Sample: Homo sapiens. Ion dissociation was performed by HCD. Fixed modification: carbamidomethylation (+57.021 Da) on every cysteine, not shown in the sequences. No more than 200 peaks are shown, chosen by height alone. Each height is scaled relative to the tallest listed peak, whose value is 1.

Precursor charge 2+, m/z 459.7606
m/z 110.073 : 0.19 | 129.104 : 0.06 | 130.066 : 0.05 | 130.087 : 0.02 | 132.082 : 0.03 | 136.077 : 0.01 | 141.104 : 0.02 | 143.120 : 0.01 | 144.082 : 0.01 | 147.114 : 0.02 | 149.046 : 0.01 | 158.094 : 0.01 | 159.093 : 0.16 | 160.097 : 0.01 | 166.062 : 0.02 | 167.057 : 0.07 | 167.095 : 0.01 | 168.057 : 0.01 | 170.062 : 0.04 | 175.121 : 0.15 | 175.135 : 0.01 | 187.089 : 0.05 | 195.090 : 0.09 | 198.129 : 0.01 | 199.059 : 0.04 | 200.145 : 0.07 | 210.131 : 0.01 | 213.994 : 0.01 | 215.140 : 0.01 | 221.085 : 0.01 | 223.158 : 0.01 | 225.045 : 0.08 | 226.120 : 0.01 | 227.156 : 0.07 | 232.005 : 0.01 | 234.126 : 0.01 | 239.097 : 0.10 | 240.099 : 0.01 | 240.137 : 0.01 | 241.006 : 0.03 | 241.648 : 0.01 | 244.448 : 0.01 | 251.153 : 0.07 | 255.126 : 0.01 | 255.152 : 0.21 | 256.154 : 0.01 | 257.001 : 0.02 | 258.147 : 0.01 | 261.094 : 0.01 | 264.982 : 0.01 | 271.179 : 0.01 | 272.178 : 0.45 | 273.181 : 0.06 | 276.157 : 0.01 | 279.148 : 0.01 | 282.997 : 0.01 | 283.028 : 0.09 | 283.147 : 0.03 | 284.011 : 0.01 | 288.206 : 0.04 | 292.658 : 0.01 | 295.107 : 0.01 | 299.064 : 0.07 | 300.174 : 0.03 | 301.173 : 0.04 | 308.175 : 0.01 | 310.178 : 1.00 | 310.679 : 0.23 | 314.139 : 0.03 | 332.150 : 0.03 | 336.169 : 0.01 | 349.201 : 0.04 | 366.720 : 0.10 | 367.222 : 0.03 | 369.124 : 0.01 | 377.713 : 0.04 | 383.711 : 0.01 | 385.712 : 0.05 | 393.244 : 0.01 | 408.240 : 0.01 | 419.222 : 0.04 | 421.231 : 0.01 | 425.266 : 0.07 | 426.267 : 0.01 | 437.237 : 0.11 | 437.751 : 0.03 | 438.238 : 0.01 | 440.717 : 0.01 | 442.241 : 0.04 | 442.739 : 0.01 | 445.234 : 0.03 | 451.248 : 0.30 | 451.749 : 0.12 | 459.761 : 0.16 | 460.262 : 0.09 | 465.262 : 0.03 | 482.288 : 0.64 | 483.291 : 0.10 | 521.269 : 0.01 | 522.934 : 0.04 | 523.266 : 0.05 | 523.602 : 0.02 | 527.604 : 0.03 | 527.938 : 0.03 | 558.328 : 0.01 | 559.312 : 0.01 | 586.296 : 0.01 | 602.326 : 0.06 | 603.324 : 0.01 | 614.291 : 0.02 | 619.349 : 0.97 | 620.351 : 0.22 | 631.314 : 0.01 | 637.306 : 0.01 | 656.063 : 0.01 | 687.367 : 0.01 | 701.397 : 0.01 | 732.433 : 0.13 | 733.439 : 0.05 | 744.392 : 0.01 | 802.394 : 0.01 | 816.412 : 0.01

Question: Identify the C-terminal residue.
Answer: Arginine, R.

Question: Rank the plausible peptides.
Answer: WIHGHIR
How sure: 0.99
Not ruled out: nothing close

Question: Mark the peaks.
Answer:
110.073 → Imm-H
158.094 → y1-17
159.093 → Imm-W
160.097 → Imm-W+i
167.095 → internal HG-28
175.121 → y1
195.090 → internal HG
223.158 → internal IH-28
241.648 → y4(2+)
251.153 → internal IH
271.179 → y2-17
272.178 → a2
273.181 → a2+i
288.206 → y2
300.174 → b2
308.175 → internal IHG
310.178 → y5(2+)
310.679 → y5(2+)+i
332.150 → internal HGH
366.720 → y6(2+)
367.222 → y6(2+)+i
408.240 → y3-17
419.222 → b3-18
425.266 → y3
426.267 → y3+i
437.237 → b3
438.238 → b3+i
445.234 → internal IHGH
451.248 → p-17(2+)
451.749 → p-17(2+)+i
459.761 → p(2+)
460.262 → p(2+)+i
465.262 → y4-17
482.288 → y4
483.291 → y4+i
602.326 → y5-17
603.324 → a5
619.349 → y5
620.351 → y5+i
631.314 → b5
732.433 → y6
733.439 → y6+i

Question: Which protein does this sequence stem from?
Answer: Vitamin K-dependent protein C (PROC, P04070), residues 444 to 450.

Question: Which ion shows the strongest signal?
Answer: The m/z 310.178 peak is y5(2+), meaning the last 5 residues (HGHIR), charge 2+.